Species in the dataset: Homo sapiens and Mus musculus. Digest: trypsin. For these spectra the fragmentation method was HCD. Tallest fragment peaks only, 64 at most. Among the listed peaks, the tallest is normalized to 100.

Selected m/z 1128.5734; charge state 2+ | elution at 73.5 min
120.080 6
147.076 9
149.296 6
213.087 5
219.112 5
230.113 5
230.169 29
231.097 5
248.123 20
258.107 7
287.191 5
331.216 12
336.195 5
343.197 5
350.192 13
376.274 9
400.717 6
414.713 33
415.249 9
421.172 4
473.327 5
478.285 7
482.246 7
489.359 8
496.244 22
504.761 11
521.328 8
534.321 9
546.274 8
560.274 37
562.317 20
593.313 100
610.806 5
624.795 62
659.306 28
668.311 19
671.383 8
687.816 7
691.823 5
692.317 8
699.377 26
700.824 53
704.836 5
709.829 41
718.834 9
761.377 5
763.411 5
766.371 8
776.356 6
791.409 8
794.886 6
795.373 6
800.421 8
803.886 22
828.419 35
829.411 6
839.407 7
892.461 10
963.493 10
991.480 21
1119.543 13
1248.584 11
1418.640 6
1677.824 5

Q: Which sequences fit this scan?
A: (tmt)-GQFHEYQESTIGAAFLTQ
Estimated confidence: fairly high

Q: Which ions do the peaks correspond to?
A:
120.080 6 imm. F
147.076 9 y1
149.296 6 unassigned
213.087 5 unassigned
219.112 5 unassigned
230.113 5 y2-H2O
230.169 29 cleaved tag
231.097 5 y2-NH3
248.123 20 y2
258.107 7 unassigned
287.191 5 b1
331.216 12 unassigned
336.195 5 unassigned
343.197 5 y3-H2O
350.192 13 unassigned
376.274 9 unassigned
400.717 6 unassigned
414.713 33 unassigned
415.249 9 b2
421.172 4 int. EYQ
473.327 5 unassigned
478.285 7 unassigned
482.246 7 unassigned
489.359 8 unassigned
496.244 22 unassigned
504.761 11 unassigned
521.328 8 unassigned
534.321 9 a3
546.274 8 unassigned
560.274 37 unassigned
562.317 20 b3
593.313 100 unassigned
610.806 5 unassigned
624.795 62 unassigned
659.306 28 b9-H2O++
668.311 19 b9++
671.383 8 a4
687.816 7 unassigned
691.823 5 unassigned
692.317 8 unassigned
699.377 26 b4
700.824 53 unassigned
704.836 5 unassigned
709.829 41 b10-H2O++
718.834 9 b10++
761.377 5 unassigned
763.411 5 unassigned
766.371 8 b11-H2O++
776.356 6 unassigned
791.409 8 unassigned
794.886 6 b12-H2O++
795.373 6 b12-NH3++
800.421 8 a5
803.886 22 b12++
828.419 35 b5
829.411 6 unassigned
839.407 7 b13++
892.461 10 unassigned
963.493 10 unassigned
991.480 21 b6
1119.543 13 b7
1248.584 11 b8
1418.640 6 b10-H2O
1677.824 5 unassigned

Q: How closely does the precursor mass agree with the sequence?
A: Taking 1128.5604 as the calculated m/z, the error equals +11.6 ppm.

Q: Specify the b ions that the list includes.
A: b1, b2, b3, b4, b5, b6, b7, b8, b9, b10, b12 and b13.